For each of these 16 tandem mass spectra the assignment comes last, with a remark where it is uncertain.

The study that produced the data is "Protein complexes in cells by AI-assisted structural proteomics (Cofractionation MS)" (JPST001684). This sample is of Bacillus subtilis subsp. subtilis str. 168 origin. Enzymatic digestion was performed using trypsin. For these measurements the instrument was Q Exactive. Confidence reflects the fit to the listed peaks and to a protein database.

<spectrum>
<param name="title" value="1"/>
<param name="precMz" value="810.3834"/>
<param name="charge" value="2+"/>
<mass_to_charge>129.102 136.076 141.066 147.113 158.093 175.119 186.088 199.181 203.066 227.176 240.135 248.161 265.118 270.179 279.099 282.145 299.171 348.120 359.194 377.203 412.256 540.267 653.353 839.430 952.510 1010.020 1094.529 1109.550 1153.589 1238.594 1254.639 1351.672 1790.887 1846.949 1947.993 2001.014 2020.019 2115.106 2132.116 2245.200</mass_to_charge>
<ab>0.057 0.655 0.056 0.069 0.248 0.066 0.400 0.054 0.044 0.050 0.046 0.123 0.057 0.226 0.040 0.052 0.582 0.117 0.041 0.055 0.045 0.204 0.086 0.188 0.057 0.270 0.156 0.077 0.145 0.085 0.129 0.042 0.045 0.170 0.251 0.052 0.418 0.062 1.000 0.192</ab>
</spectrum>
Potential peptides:
1) DSYTSNIWIYETK [99%]
PTMs: none
Chemical formula: C74H106N16O25
Error: +0.5 ppm
Precursor neutral mass: 1618.752 Da
What each peak is: 129.102 (y1-18), 136.076 (Y immonium), 147.113 (y1), 203.066 (b2), 248.161 (y2), 348.120 (b3-18), 359.194 (y3-18), 377.203 (y3), 540.267 (y4), 653.353 (y5), 839.430 (y6), 952.510 (y7), 1153.589 (y9), 1254.639 (y10)

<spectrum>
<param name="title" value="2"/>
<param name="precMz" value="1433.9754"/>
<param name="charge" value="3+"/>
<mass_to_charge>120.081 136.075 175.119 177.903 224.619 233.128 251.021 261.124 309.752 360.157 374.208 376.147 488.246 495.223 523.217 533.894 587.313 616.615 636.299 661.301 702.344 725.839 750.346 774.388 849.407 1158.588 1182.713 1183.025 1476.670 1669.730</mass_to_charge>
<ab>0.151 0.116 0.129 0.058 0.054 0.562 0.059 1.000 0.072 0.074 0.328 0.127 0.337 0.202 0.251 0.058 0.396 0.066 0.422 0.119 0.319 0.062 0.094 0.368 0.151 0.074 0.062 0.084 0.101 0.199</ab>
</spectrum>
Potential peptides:
1) FDPYINVDPGTMSPYQHGEVFVTDDGAETDLDLGHYER [60%]
2) something else [40%]
Precursor neutral mass: 4298.904 Da
What each peak is: 120.081 (F immonium), 136.075 (Y immonium), 175.119 (y1), 360.157 (b3), 374.208 (PYI internal), 376.147 (DPY internal), 488.246 (PYIN internal), 495.223 (a4), 523.217 (b4), 587.313 (PYINV internal), 636.299 (b5), 661.301 (y5), 702.344 (PYINVD internal), 750.346 (b6), 774.388 (y6), 849.407 (b7)

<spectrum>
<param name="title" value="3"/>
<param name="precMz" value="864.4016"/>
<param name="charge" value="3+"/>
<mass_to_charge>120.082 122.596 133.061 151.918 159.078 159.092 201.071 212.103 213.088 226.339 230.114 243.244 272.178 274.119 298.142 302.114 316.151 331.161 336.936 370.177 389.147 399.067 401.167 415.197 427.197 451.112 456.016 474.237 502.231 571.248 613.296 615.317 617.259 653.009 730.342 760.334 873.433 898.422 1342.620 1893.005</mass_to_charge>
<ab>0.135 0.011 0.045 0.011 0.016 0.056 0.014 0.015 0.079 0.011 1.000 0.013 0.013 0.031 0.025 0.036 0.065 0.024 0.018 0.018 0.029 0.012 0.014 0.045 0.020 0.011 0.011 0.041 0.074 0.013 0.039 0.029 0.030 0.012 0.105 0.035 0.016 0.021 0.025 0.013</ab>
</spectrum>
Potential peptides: no confident match
Precursor neutral mass: 2590.183 Da

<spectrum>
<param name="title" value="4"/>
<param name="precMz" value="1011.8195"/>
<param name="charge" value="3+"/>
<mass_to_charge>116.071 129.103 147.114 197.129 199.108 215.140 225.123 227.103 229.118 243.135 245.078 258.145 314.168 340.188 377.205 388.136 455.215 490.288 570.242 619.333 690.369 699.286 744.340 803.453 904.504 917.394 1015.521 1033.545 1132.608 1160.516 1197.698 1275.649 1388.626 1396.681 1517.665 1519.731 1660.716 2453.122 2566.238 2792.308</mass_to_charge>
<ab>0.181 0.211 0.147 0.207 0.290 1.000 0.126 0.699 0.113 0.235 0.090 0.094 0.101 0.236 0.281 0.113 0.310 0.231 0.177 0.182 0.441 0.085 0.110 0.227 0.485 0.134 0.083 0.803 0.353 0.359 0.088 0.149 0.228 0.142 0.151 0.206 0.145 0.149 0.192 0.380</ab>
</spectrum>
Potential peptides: no confident match
Precursor neutral mass: 3032.437 Da

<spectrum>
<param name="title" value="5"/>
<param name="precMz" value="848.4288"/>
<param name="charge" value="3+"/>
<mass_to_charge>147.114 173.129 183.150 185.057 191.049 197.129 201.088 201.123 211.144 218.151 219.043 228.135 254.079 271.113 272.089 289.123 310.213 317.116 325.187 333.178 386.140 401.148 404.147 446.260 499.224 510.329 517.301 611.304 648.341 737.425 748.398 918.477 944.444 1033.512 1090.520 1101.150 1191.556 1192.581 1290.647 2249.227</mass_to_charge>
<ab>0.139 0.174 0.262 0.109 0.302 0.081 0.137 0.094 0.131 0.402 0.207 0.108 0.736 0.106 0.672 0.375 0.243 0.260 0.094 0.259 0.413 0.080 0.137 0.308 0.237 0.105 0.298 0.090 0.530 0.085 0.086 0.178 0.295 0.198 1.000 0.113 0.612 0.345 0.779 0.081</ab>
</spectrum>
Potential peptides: no reliable match
Precursor neutral mass: 2542.265 Da

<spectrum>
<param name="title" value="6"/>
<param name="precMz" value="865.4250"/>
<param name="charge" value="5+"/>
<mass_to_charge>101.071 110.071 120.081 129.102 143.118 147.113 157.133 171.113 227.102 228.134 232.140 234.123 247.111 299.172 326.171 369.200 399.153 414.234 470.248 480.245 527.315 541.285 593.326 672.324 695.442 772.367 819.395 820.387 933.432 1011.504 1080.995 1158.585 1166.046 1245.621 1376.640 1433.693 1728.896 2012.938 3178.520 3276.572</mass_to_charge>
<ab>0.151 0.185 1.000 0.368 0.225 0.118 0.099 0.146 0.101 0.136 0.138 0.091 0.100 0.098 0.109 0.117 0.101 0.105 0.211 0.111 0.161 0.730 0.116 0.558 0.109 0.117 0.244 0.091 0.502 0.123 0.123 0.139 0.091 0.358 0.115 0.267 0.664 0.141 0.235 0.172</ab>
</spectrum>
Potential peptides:
1) KGEVIIVVDDEDRENEGDFVALAEHATPEVINFMATHGR [90%]
PTMs: none
Chemical formula: C187H292N52O64S
Error: -0.6 ppm
Precursor neutral mass: 4322.089 Da
What each peak is: 110.071 (H immonium), 120.081 (F immonium), 143.118 (VA-28 internal), 171.113 (VA internal), 227.102 (PE internal), 228.134 (IN internal), 232.140 (y2), 326.171 (PEV internal), 369.200 (y3), 414.234 (b4), 470.248 (y4), 527.315 (b5), 541.285 (y5), 672.324 (y6), 819.395 (y7), 933.432 (y8), 2012.938 (b18), 3178.520 (b29)

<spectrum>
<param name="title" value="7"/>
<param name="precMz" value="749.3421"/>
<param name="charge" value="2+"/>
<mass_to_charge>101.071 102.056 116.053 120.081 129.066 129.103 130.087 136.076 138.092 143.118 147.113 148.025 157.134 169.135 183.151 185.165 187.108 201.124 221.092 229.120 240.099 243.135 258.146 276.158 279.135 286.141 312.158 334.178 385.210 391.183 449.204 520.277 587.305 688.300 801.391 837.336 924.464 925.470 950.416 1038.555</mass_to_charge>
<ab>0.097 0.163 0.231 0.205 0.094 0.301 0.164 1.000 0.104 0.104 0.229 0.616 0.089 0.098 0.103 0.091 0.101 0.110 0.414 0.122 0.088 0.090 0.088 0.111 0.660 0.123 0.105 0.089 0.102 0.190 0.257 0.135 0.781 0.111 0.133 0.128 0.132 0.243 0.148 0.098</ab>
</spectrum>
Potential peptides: not identified
Precursor neutral mass: 1496.670 Da

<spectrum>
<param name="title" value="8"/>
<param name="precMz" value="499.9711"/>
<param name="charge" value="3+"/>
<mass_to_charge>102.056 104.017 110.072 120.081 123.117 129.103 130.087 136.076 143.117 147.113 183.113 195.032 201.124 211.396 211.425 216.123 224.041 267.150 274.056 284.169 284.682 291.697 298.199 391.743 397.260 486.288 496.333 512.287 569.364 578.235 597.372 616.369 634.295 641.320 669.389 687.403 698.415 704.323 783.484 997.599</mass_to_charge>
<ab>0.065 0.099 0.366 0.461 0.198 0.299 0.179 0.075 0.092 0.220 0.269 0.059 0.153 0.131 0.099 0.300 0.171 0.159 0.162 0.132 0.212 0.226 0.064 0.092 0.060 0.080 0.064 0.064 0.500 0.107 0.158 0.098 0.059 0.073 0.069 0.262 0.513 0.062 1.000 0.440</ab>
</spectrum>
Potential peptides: unknown
Precursor neutral mass: 1496.891 Da

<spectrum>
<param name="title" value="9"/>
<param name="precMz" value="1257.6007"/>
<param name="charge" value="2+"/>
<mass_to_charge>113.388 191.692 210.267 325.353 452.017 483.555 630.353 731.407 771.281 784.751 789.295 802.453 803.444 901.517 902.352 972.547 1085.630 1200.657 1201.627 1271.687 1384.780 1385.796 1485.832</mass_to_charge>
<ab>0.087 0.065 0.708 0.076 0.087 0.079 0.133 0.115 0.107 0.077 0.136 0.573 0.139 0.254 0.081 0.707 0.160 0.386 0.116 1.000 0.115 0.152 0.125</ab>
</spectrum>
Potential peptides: no reliable match
Precursor neutral mass: 2513.187 Da

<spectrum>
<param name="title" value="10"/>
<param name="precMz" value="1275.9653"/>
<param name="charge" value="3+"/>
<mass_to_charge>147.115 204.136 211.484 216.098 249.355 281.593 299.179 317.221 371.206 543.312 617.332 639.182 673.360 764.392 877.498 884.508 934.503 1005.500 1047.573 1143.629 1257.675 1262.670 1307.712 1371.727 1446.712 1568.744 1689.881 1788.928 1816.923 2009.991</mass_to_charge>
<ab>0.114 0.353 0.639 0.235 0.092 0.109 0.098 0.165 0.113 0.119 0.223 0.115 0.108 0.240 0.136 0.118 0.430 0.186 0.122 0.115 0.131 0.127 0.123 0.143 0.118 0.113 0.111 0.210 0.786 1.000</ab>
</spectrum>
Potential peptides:
1) VDRPFLGVQMIDMSQVPETYQENTLGLFGDQLGK [90%]
PTMs: none
Chemical formula: C169H265N43O54S2
Error: -0.3 ppm
Precursor neutral mass: 3824.874 Da
What each peak is: 147.115 (y1), 204.136 (y2), 216.098 (SQ internal), 317.221 (y3), 371.206 (b3), 617.332 (y6), 764.392 (y7), 877.498 (y8), 884.508 (b8), 934.503 (y9), 1005.500 (y18^2), 1047.573 (y10), 1262.670 (y12), 1371.727 (b12), 1446.712 (b25^2), 1788.928 (a16), 1816.923 (b16), 2009.991 (y18)

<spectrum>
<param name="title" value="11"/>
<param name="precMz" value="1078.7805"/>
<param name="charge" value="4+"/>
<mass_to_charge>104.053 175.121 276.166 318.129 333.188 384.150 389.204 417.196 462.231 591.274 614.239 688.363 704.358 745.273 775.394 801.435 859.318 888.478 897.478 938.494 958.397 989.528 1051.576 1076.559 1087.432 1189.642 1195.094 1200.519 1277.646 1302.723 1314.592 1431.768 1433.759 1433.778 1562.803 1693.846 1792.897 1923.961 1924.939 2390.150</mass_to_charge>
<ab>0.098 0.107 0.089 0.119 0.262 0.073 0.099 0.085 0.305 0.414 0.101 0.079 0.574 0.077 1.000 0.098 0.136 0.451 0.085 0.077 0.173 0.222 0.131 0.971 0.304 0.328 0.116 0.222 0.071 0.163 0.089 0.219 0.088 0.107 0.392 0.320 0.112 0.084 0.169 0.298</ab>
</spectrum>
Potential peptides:
1) TTDVTGIIHLPEGVEMVMPGDNTEMNVELISTIAIEEGTR [99%]
PTMs: none
Chemical formula: C183H303N47O66S3
Error: -0.7 ppm
Precursor neutral mass: 4311.093 Da
What each peak is: 104.053 (M immonium), 175.121 (y1), 276.166 (y2), 318.129 (b3), 333.188 (y3), 384.150 (PGDN internal), 389.204 (a4), 417.196 (b4), 462.231 (y4), 591.274 (y5), 614.239 (PGDNTE internal), 704.358 (y6), 775.394 (y7), 801.435 (b8), 888.478 (y8), 938.494 (b9), 989.528 (y9), 1051.576 (b10), 1076.559 (y10), 1189.642 (y11), 1302.723 (y12), 1431.768 (y13), 1433.759 (b14), 1562.803 (b15), 1693.846 (b16), 1792.897 (b17), 1923.961 (b18), 2390.150 (b23-18)

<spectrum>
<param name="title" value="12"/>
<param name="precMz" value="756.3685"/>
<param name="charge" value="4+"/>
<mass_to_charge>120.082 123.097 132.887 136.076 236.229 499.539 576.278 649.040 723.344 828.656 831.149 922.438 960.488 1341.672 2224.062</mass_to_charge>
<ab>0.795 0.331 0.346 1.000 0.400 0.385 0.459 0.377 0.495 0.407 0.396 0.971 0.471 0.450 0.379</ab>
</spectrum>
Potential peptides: no peptide assigned
Precursor neutral mass: 3021.445 Da

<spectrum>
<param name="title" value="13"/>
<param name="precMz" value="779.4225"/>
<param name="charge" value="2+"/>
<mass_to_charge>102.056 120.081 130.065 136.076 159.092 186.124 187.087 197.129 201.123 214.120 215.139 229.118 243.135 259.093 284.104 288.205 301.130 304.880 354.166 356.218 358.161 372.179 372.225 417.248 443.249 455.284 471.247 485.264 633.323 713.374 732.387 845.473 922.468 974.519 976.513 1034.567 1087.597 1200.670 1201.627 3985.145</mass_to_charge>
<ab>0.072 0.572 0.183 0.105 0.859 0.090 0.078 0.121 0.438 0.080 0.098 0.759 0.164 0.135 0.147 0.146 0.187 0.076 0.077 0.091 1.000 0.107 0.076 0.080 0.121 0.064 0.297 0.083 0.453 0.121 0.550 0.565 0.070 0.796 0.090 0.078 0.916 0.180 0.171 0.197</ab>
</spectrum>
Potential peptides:
1) VEEILEIVSEELR [99%]
PTMs: none
Chemical formula: C68H116N16O25
Error: +0.4 ppm
Precursor neutral mass: 1556.830 Da
What each peak is: 102.056 (E immonium), 201.123 (a2), 215.139 (EI-28 internal), 229.118 (b2), 243.135 (EI internal), 259.093 (EE internal), 288.205 (y2), 354.166 (EEI-18 internal), 356.218 (EIL internal), 358.161 (b3), 372.179 (EEI internal), 417.248 (y3), 443.249 (a4), 455.284 (LEIV internal), 471.247 (b4), 485.264 (EEIL internal), 633.323 (y5), 713.374 (b6), 732.387 (y6), 845.473 (y7), 974.519 (y8), 1087.597 (y9), 1200.670 (y10)

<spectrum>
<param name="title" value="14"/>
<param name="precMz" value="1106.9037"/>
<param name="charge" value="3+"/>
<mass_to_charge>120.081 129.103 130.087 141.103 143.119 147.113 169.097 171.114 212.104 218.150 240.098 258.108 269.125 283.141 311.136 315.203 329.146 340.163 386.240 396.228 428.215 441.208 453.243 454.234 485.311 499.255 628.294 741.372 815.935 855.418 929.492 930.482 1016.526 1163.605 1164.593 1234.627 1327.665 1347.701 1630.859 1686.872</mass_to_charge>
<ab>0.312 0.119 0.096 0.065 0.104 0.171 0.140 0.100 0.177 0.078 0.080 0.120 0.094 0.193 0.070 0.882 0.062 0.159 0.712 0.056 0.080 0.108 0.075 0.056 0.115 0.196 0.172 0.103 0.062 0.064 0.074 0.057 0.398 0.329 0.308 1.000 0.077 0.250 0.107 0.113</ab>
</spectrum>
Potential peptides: unidentified
Precursor neutral mass: 3317.689 Da

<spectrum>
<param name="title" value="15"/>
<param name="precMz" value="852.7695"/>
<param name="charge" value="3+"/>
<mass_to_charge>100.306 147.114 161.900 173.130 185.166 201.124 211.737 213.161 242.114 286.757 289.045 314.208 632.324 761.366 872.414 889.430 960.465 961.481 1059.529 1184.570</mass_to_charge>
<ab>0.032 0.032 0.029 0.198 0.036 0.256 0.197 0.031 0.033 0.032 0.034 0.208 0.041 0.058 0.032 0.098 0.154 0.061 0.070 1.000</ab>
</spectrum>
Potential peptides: none found
Precursor neutral mass: 2555.287 Da

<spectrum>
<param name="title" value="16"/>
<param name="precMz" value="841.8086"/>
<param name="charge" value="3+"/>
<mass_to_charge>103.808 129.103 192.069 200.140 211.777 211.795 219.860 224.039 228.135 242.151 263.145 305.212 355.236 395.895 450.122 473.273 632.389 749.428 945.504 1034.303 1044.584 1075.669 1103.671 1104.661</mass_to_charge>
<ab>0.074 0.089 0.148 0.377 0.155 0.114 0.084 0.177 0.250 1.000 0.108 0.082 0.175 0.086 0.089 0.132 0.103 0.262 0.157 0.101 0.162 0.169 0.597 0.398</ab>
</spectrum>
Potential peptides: no confident match
Precursor neutral mass: 2522.404 Da